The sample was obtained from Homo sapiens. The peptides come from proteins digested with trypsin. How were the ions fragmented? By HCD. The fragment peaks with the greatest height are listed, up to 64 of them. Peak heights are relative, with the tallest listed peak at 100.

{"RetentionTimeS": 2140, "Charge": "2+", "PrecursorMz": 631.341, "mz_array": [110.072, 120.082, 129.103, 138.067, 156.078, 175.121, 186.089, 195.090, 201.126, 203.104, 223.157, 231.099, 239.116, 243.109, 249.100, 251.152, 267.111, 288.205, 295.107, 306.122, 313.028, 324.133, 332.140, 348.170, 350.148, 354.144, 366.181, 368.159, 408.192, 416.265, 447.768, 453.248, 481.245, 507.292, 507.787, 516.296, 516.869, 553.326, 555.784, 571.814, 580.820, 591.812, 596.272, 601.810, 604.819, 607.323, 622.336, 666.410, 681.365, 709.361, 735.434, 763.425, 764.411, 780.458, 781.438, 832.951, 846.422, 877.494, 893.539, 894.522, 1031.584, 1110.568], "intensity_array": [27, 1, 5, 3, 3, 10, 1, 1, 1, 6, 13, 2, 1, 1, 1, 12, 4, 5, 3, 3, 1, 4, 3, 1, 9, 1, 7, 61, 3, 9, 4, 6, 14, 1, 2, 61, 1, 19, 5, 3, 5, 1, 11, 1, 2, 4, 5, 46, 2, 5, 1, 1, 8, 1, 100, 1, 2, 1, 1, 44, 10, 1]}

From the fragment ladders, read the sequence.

The precursor's neutral mass is 1260.667 Da, given m/z 631.341 and charge 2+.

Take water plus a proton (19.018) as the start and read the y series from the C-terminus:
y1 175.121: +156.103 = R
y2 288.205: +113.084 = L/I
y3 416.265: +128.060 = Q
y4 553.326: +137.061 = H
y5 666.410: +113.084 = L/I
y6 781.438: +115.028 = possibly D
y7 894.522: +113.084 = L/I
y8 1031.584: +137.062 = H
Last y ion to MH+: 230.09 = a gap that may be E + T, or M + V (this step gives no order)

From the N-terminus, the b series, with one proton (1.007) as its origin:
b2 231.099: +230.092 = a gap that may be E + T, or M + V (this step gives no order)
b3 368.159: +137.060 = H
b4 481.245: +113.086 = L/I
b5 596.272: +115.027 = possibly D
b6 709.361: +113.089 = L/I
b7 846.422: +137.061 = H
From the last b ion to the whole peptide (MH+ - H2O): 397.24 = a gap (residues unknown)

These singly charged ions give only part of the sequence: [gap 230.092]HL[gap 115.027]LHQLR. Any L could be I.

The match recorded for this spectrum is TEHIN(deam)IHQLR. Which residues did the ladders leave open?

Gap 230.092 -> TE (230.090)
Gap 115.027 -> N(deam) (115.027)
Whole peptide: calculated 1260.657 Da, measured 1260.667.

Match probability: 0.99
Identified fragments:
| m/z | ion |
|---|---|
| 110.072 | imm(H) |
| 175.121 | y1 |
| 203.104 | a2 |
| 223.157 | int(HI-CO) |
| 231.099 | b2 |
| 239.116 | int(EH-CO) |
| 249.100 | int(EH-H2O) |
| 251.152 | int(HI) |
| 267.111 | int(EH) |
| 288.205 | y2 |
| 350.148 | b3-H2O |
| 366.181 | int(HIN(deam)) |
| 368.159 | b3 |
| 416.265 | y3 |
| 447.768 | y7^2 |
| 453.248 | a4 |
| 481.245 | b4 |
| 507.787 | y8-NH3^2 |
| 516.296 | y8^2 |
| 553.326 | y4 |
| 571.814 | y9-H2O^2 |
| 580.820 | y9^2 |
| 596.272 | b5 |
| 622.336 | prec-H2O^2 |
| 666.410 | y5 |
| 681.365 | a6 |
| 709.361 | b6 |
| 764.411 | y6-NH3 |
| 781.438 | y6 |
| 846.422 | b7 |
| 877.494 | y7-NH3 |
| 894.522 | y7 |
| 1031.584 | y8 |